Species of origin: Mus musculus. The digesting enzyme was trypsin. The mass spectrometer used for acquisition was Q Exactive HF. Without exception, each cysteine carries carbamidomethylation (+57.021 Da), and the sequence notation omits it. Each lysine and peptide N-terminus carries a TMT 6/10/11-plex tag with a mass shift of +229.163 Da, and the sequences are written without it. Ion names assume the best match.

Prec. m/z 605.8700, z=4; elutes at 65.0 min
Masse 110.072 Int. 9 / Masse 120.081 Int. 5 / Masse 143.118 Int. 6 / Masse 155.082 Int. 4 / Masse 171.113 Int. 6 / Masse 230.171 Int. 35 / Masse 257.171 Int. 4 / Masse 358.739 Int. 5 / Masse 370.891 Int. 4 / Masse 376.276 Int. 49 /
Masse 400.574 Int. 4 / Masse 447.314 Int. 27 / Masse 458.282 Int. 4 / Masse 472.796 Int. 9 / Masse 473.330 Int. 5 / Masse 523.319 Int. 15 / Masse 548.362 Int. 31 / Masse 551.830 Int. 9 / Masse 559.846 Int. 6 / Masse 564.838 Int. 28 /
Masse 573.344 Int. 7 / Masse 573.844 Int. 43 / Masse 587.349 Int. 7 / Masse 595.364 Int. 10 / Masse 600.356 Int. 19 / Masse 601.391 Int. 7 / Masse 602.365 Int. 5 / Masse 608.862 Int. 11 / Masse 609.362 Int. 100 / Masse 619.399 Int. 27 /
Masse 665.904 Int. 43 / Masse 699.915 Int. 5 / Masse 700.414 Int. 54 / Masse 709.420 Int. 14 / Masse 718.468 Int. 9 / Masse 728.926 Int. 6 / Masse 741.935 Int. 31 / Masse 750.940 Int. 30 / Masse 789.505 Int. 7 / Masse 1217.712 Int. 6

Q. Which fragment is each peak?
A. 143.118 [int(AV-CO)], 171.113 [int(AV)], 230.171 [whole tag], 358.739 [b2++], 376.276 [y1], 447.314 [y2], 472.796 [b4++], 523.319 [b5++], 548.362 [y3], 564.838 [b6-H2O++], 573.844 [b6++], 600.356 [b7-H2O++], 601.391 [y4-H2O], 609.362 [b7++], 619.399 [y4], 665.904 [b8++], 700.414 [b9-H2O++], 709.420 [b9++], 718.468 [y5], 750.940 [b10-H2O++], 789.505 [y6], 1217.712 [b7]

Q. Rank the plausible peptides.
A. {"KEVETTALSTIAVATAK": "99%"}

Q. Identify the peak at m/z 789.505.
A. It is y6 at m/z 789.505: the last 6 residues (AVATAK), charge 1+.

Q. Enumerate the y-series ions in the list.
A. y1, y2, y3, y4, y5 and y6.